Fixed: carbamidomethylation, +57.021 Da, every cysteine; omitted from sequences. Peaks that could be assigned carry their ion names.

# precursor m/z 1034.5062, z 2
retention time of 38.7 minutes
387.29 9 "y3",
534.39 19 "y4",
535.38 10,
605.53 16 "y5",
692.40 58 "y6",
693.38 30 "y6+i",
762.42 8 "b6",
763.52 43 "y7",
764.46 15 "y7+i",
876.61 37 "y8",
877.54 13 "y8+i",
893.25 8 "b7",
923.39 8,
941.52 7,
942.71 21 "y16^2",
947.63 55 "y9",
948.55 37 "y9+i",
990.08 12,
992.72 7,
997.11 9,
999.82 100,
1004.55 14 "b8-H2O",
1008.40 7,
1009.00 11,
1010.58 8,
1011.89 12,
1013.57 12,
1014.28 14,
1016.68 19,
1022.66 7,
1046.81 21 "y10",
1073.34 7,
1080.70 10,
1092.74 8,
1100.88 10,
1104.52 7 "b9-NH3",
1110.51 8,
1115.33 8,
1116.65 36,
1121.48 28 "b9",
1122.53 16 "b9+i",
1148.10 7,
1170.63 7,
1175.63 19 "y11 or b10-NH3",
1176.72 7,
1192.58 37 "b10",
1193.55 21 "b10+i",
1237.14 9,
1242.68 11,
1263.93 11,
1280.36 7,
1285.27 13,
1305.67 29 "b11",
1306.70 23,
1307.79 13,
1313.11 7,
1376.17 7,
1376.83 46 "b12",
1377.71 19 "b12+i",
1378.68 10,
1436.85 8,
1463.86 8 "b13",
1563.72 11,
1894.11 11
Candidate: IACCEQMEVALASAFVLR, 0.99
Elemental formula: C88H146N24O27S3
Intensity explained: 56%
Bonds covered: 11 of 17
Observed mass: 2066.998 Da
Residues whose order the peaks leave open: I1-A2, C3-Q6, V16-R18

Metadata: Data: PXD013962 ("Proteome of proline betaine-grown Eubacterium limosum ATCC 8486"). The sample derives from Eubacterium limosum. The study asks which enzymes let the human gut acetogen Eubacterium limosum demethylate proline betaine to N-methyl proline. Cells grown on defined medium with proline betaine were profiled by proteomics, and the proteomes were compared with lactate-grown cells to find the proline betaine:tetrahydrofolate methyltransferase system. Recorded for this sample: strain: ATCC 8486; material: cells; medium: defined medium with 50 mM proline betaine; treatment: growth substrate proline betaine. The digesting enzyme was trypsin. The instrument in this experiment was Orbitrap Fusion. Expect fragment mass errors of up to 0.5 m/z.